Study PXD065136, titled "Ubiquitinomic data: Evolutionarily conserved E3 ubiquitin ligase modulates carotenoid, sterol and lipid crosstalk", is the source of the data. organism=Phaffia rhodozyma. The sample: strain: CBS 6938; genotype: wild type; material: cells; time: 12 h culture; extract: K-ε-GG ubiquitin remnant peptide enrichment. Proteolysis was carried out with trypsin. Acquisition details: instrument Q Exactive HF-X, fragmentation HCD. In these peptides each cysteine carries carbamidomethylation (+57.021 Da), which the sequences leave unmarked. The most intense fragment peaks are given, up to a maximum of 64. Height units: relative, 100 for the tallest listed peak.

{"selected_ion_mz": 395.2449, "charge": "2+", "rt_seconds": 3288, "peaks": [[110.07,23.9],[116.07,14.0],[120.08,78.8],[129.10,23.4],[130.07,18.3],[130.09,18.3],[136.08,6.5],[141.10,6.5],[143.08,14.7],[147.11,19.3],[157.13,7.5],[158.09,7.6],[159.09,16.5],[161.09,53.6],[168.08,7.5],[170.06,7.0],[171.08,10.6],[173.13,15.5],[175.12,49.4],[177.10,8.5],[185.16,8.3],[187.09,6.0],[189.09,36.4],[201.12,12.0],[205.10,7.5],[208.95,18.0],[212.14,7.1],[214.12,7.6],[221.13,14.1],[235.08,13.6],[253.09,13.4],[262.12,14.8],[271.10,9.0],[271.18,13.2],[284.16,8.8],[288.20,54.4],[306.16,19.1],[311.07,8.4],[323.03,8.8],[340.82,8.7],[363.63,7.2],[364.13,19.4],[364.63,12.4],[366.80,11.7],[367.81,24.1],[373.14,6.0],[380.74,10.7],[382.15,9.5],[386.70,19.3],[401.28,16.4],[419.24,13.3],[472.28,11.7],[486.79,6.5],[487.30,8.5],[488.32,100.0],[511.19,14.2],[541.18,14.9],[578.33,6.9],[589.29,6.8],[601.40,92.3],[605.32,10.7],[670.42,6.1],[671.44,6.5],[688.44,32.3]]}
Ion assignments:
y4	488.32
y5	601.40
y2	288.20
a2	161.09
y1	175.12
b2	189.09
y6	688.44
y3	401.28
SL-CO internal	173.13
y2-NH3	271.18
SL internal	201.12
b2-H2O	171.08
b3-H2O	284.16
y1-NH3	158.09
y6-H2O	670.42
Best match: TSLSLLR (confidence 99%)
Monoisotopic mass: 788.4756 Da; Error: -0.5 ppm; Matched intensity: 44%; Bonds covered: 6 of 6; Protein match: Uncharacterized conserved protein (A0A0F7SRA6); Position in protein: 1770-1776; Organism: Phaffia rhodozyma